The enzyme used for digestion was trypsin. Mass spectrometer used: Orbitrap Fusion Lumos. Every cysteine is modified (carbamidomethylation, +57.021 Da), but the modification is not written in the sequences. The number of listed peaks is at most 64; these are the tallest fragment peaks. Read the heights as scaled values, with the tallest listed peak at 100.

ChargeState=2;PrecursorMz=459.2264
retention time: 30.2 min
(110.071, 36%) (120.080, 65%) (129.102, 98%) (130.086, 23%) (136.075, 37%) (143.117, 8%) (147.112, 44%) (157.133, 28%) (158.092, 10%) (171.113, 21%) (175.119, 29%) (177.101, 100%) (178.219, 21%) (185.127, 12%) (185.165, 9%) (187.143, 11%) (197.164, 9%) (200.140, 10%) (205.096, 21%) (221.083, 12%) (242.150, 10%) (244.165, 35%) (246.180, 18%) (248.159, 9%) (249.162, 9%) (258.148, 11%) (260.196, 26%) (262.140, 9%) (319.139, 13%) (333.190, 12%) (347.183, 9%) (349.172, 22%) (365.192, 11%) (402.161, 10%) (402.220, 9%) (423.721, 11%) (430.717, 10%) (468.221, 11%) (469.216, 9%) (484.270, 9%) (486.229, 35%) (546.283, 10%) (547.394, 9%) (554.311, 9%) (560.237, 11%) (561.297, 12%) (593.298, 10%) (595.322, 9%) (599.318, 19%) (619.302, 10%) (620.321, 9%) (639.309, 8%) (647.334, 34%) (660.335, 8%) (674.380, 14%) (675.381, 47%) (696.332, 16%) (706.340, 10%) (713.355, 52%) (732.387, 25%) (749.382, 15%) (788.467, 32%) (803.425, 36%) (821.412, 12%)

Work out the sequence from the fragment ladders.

Precursor: m/z 459.2264; charge: 2+; neutral mass: 916.438 Da.

Take water plus a proton (19.018) as the start and read the y series from the C-terminus:
y1 147.112: +128.094 = K
y2 262.140: +115.028 = D
y3 349.172: +87.032 = S
y4 486.229: +137.057 = H
y5 599.318: +113.089 = L/I
y6 713.355: +114.037 = N
Gap between the last y ion and the whole peptide (MH+): 204.09 = a gap that fits F + G (order open)

The b ladder begins at 1.007 (a proton) and is read from the N-terminus:
b2 205.096: +204.089 = a gap that fits F + G (order open)
b3 319.139: +114.043 = N

These steps get as far as (204.089 Da)NLHSDK, leaving the gaps open. Any L could be I.

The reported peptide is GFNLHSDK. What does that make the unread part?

- GF: calculated 204.090, observed 204.089
Total: 916.440 Da calculated, 916.438 Da from the precursor.

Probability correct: 99%
Ions assigned:
110.071,imm(H)
120.080,imm(F)
129.102,y1-18
130.086,y1-17
147.112,y1
177.101,a2
205.096,b2
262.140,y2
319.139,b3
349.172,y3
365.192,NLH internal
430.717,y7(2+)
468.221,y4-18
486.229,y4
599.318,y5
696.332,y6-17
713.355,y6